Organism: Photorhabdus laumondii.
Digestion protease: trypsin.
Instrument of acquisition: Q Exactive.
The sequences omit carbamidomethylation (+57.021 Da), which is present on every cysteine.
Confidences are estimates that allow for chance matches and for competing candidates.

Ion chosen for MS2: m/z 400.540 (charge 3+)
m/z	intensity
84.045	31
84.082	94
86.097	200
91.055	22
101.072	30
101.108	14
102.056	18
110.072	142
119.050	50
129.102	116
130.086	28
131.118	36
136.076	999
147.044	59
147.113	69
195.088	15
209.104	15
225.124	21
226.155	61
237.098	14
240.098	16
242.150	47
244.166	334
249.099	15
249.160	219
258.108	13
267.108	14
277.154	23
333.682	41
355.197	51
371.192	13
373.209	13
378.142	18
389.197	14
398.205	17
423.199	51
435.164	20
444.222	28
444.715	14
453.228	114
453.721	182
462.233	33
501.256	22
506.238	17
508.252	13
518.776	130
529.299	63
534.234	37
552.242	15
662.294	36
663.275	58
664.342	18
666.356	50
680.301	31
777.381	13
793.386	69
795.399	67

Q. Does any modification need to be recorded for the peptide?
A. No, there is none to report.

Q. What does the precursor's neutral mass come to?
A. 1198.598 Da, i.e. (m/z − 1.00728) × 3.

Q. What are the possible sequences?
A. YLQEHGVEPK, 0.99

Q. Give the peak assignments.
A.
84.045: imm(E-H2O)
84.082: imm(K-NH3)
86.097: imm(L/I)
101.072: imm(Q)
101.108: imm(K)
102.056: imm(E)
110.072: imm(H)
129.102: y1-H2O
130.086: y1-NH3
136.076: imm(Y)
147.113: y1
195.088: int HG
226.155: y2-H2O
240.098: int QE-H2O
242.150: int LQ
244.166: y2
249.099: int EH-H2O
249.160: a2
258.108: int QE
267.108: int EH
277.154: b2
333.682: y6++
355.197: y3-H2O
371.192: int LQE
373.209: y3
389.197: y7-H2O++
398.205: y7++
423.199: int EHGV
453.228: y8-H2O++
453.721: y8-NH3++
462.233: y8++
508.252: int LQEH
518.776: y9++
529.299: y5
666.356: y6
795.399: y7